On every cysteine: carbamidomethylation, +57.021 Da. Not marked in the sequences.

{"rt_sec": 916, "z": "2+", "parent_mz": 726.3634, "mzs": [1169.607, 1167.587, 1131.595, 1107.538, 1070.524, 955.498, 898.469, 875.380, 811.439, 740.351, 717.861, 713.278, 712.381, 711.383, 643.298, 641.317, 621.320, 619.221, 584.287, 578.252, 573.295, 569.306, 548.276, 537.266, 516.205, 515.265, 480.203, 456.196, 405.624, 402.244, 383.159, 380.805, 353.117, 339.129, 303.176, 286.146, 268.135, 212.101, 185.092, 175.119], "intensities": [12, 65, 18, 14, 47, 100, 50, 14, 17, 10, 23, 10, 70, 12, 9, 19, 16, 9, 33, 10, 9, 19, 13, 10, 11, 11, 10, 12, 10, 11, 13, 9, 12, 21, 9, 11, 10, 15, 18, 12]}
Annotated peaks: y8 955.498; y5 712.381; y10 1167.587; y7 898.469; y9 1070.524; y10 2+ 584.287; parent-NH3 2+ 717.861; y11 2+ 641.317; y6 811.439; internal-NP 212.101; y4-NH3 548.276; y1 175.119; y2-NH3 286.146; y3 402.244; b5-NH3 480.203; b8 740.351; y2 303.176
Likeliest peptide: GLNPDGSVFYVQR
Conf.: confident, 99%
Calculated mass: 1450.7205 Da | Error: -5.7 ppm | Taxon: Halobacterium salinarum | Precursor neutral mass: 1450.712 Da | Residues the ladder does not order: G1-L2, F9-Y10

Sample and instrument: The sample was sourced from Halobacterium salinarum NRC-1. Sample conditions: strain: NRC-1; material: cell envelope extract; extract: cell envelope proteins, tryptic digest. The digestion used trypsin. The data come from maXis.